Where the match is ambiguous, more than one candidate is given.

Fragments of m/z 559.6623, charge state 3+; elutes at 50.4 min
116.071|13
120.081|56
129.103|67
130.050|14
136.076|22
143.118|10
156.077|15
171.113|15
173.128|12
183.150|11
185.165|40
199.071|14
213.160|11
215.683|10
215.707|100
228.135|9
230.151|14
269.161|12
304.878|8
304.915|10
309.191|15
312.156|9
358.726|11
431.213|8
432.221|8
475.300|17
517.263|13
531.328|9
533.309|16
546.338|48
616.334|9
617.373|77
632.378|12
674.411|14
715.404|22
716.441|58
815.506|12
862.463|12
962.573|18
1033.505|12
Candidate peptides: {"[+42.0106]-SSITKGVFVVAAKRTA": "very high"}
Chemical formula: C75H129N21O22 | Monoisotopic mass: 1675.9621 Da | Precursor mass error: +1.8 ppm | Share of listed intensity explained: 53% | Cleavages seen: 10 of 15 | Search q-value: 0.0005 | Source protein: Mitochondrial 3-ketoacyl-coa thiolase (HERILL_LOCUS14965, A0A7R8V5Q8) | Position in protein: 2-17 | Species: Hermetia illucens | Observed mass: 1675.965 Da
Fragment annotation: {"imm. F": 120.08, "b1": 130.05, "VA-CO internal": 143.12, "VA internal": 171.11, "b2-H2O": 199.07, "TK internal": 230.15, "y6^2": 309.19, "b3-H2O": 312.16, "y7^2": 358.73, "b4": 431.21, "y4": 475.30, "y10^2": 531.33, "y5": 546.34, "b6": 616.33, "y6": 617.37, "y13^2": 674.41, "b7": 715.40, "y7": 716.44, "y8": 815.51, "b8": 862.46, "y9": 962.57}

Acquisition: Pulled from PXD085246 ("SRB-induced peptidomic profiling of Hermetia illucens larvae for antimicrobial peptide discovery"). The sample was obtained from Hermetia illucens. Conditions of this sample: material: whole larvae; time: fifth-instar larvae, 24 h after challenge; treatment: untreated control; extract: 8 M urea lysate, ultrafiltration filtrate (peptides). The spectra come from peptides that were not subjected to protease digestion. Instrument: Q Exactive HF-X; fragmentation: HCD.